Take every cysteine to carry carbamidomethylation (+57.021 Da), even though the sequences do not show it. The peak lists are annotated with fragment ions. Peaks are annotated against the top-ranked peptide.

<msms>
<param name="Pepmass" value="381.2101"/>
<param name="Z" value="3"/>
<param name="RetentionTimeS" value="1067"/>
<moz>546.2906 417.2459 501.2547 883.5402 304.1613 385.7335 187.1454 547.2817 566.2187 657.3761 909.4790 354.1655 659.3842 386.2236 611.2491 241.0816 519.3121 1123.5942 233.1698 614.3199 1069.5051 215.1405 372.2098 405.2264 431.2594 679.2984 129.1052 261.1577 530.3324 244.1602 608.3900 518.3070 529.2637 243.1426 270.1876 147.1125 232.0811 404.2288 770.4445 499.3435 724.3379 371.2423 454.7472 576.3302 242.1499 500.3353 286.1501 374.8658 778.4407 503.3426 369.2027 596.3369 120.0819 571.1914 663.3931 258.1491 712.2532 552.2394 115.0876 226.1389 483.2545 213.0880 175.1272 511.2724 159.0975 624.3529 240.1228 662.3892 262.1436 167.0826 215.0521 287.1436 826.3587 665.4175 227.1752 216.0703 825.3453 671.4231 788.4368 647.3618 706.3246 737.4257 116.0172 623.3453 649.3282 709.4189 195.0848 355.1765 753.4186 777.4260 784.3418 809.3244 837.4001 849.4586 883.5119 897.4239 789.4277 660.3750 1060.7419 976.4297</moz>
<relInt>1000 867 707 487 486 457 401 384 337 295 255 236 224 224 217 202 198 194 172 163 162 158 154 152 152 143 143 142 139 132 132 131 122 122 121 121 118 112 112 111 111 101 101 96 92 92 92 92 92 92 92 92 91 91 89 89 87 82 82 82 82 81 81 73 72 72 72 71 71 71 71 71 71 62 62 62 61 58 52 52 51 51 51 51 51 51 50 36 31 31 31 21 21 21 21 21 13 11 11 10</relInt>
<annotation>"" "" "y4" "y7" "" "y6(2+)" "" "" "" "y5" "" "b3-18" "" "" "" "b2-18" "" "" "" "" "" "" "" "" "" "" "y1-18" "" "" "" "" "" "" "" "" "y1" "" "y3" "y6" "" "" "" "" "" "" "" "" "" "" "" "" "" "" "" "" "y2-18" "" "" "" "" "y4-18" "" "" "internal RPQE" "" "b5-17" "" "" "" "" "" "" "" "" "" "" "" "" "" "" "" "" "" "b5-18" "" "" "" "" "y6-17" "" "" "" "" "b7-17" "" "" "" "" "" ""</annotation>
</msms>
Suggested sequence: EELLRPQEK, confident, 99%
Molecular formula: C49H84N14O17; Calculated mass: 1140.6139 Da; Share of listed intensity explained: 23%; Bonds covered: 6 of 8; Order not shown by the fragments: Q7-E8

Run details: Digestion was done with trypsin.